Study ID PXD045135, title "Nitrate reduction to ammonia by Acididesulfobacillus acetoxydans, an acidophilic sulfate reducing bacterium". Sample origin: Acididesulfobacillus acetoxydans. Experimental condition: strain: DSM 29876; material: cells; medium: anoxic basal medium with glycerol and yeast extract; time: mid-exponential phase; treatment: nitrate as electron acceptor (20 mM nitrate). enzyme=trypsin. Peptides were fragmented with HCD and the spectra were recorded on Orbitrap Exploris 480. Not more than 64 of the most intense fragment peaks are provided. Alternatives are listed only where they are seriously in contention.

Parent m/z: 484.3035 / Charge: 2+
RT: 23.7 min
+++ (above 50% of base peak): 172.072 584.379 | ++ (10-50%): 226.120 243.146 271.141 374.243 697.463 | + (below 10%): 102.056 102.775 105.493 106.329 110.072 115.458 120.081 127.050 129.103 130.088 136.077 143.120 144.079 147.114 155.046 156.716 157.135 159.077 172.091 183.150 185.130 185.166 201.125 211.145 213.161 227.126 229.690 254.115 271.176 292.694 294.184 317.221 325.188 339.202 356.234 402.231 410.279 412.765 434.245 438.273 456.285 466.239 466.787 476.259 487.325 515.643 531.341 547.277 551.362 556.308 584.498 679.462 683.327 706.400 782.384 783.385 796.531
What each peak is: 147.114 is y1, 317.221 is y3, 374.243 is y4, 487.325 is y5, 584.379 is y6, 292.694 is y6²⁺, 697.463 is y7, 796.531 is y8, 172.072 is b2, 271.141 is b3, 129.103 is y1-H2O, 130.088 is y1-NH3, 356.234 is y4-H2O, 155.046 is b2-NH3, 254.115 is b3-NH3, 144.079 is a2, 243.146 is a3, 183.150 is internal LP-CO, 185.166 is internal VL-CO, 211.145 is internal LP, 213.161 is internal VL, 325.188 is internal PIGG, 438.273 is internal PIGGL
Suggested sequence: GNVLPIGGLK [high]
Monoisotopic mass: 966.5862 Da; Precursor mass error: +6.4 ppm; Matched intensity: 74%; Backbone bonds with an ion: 7 of 9; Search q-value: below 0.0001; Protein match: Lon protease (lon, A0A8S0WDQ5); Taxon: Acididesulfobacillus acetoxydans